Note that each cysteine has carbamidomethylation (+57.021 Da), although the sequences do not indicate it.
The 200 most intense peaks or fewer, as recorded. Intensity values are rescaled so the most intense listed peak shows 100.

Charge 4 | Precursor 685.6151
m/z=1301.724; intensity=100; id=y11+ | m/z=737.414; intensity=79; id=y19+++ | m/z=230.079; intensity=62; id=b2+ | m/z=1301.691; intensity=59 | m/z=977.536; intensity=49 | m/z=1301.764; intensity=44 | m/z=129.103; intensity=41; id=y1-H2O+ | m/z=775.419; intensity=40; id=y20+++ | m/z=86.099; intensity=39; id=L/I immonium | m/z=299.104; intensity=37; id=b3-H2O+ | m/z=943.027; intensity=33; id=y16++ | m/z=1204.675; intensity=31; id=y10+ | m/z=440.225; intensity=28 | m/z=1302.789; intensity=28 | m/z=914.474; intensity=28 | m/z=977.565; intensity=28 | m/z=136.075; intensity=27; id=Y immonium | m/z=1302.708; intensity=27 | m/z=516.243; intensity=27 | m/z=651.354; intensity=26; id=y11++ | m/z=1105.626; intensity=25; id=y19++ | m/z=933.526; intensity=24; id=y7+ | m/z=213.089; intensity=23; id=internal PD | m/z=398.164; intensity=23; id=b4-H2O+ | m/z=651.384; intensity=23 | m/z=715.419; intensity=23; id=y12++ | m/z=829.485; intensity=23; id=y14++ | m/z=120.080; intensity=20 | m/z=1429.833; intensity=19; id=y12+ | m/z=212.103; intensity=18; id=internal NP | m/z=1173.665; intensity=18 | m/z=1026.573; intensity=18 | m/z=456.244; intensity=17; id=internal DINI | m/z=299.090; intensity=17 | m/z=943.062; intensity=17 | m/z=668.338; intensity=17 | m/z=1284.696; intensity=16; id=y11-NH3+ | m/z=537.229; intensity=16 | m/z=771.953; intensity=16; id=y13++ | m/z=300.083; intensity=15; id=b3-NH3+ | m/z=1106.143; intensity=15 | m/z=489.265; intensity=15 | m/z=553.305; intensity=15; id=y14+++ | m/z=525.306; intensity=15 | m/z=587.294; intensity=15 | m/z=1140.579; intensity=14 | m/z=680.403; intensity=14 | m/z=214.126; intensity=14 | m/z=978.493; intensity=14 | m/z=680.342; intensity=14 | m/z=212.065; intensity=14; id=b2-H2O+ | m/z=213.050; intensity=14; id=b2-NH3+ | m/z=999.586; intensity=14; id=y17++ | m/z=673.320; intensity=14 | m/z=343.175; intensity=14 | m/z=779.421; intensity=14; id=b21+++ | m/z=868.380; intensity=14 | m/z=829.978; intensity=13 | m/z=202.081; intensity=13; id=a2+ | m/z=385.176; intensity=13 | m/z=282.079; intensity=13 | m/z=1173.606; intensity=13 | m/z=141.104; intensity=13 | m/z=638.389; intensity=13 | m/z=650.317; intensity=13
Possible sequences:
- NDSVNPDINIDLKPTAVLRPYQEK 99%
Mods: none | Precursor error: +2.7 ppm | Backbone bonds with an ion: 12 of 23 | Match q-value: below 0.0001 | Protein match: General transcription and DNA repair factor IIH helicase/translocase subunit XPB (ERCC3, P19447) | Protein positions: 299-322 | Taxon: Homo sapiens | Order not shown by the fragments: N1-D2, S3-V4, P6-D7, N9-I10, T15-V17, L18-Y21, Q22-K24

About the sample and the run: Source organism: Homo sapiens. Experimental condition: strain: 585A1 induced pluripotent stem cell line; material: cells. Protease for the digest: trypsin. Analysis was carried out on TripleTOF 5600.